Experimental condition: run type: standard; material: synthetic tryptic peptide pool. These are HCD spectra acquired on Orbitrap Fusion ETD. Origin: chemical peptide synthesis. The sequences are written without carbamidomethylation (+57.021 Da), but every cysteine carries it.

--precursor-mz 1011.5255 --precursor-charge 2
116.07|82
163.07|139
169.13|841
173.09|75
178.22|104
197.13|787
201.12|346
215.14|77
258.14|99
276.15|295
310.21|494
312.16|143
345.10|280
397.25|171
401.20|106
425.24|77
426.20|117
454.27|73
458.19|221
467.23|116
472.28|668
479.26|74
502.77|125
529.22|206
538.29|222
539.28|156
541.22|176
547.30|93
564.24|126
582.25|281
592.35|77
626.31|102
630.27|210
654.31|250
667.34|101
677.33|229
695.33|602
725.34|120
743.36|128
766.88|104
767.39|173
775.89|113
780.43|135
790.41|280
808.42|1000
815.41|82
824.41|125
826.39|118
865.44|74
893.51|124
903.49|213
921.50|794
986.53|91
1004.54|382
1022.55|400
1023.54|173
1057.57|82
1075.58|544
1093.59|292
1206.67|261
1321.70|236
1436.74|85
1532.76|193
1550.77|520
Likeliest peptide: ETVHDLLLTALDGGDPVLSG (99%)
Modifications: none; Chemical formula: C88H144N22O32; Monoisotopic mass: 2021.0317 Da; Mass error: +2.3 ppm; Explained intensity: 84%; Backbone bonds with an ion: 13 of 19; Precursor neutral mass: 2021.036 Da; Termini: one end was not made by the enzyme
Peak assignments: 163.07 (y2+), 169.13 (int. PV-CO), 173.09 (int. TA), 197.13 (int. PV), 201.12 (int. TV), 215.14 (int. LT), 258.14 (y3-H2O+), 276.15 (y3+), 310.21 (int. PVL), 312.16 (b3-H2O+), 345.10 (int. DGGD), 397.25 (int. PVLS), 401.20 (int. TALD), 425.24 (int. DPVL), 454.27 (y5-H2O+), 467.23 (b4+), 472.28 (y5+), 479.26 (int. HDLL), 538.29 (b10-H2O++), 547.30 (b10++), 564.24 (b5-H2O+), 582.25 (b5+), 626.31 (y7-H2O+), 667.34 (a6+), 677.33 (b6-H2O+), 695.33 (b6+), 766.88 (b15-H2O++), 767.39 (b15-H2O++ M+1), 775.89 (b15++), 780.43 (a7+), 790.41 (b7-H2O+), 808.42 (b7+), 815.41 (b16-H2O++), 824.41 (b16++), 893.51 (a8+), 903.49 (b8-H2O+), 921.50 (b8+), 1004.54 (b9-H2O+), 1022.55 (b9+), 1023.54 (b9+ M+1), 1075.58 (b10-H2O+), 1093.59 (b10+), 1206.67 (b11+), 1321.70 (b12+), 1532.76 (b15-H2O+), 1550.77 (b15+)